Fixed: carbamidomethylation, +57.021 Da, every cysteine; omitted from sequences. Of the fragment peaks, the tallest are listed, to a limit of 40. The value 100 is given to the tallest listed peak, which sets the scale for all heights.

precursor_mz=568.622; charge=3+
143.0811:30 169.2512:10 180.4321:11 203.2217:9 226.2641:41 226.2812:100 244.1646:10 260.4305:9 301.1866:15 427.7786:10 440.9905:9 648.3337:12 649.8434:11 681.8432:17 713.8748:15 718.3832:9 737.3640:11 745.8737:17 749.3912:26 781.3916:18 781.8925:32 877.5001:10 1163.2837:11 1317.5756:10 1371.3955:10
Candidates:
1) AAAQSRPNM(+15.99)LFAEGPK: 90%
Calculated mass: 1702.8461 Da | Explained intensity: 46% | Bonds covered: 6 of 15 | Precursor neutral mass: 1702.844 Da | Order taken from the database: S5-L10, F11-E13, P15-K16
Annotated peaks: {"781.8925": "y14++ isotope", "143.0811": "b2+", "749.3912": "y14-CH4SO++", "781.3916": "y14++", "681.8432": "y12++", "745.8737": "y13++", "713.8748": "y13-CH4SO++", "301.1866": "y3+", "648.3337": "y6+", "649.8434": "y12-CH4SO++", "737.3640": "y13-NH3++", "244.1646": "y2+"}

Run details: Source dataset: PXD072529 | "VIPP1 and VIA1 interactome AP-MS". Organisms in this study: Synechocystis sp. PCC 6803 and Chlamydomonas reinhardtii. Sample conditions: extract: co-immunoprecipitation eluate, in-gel trypsin digest. Digestion was done with trypsin. Fragmentation used: HCD.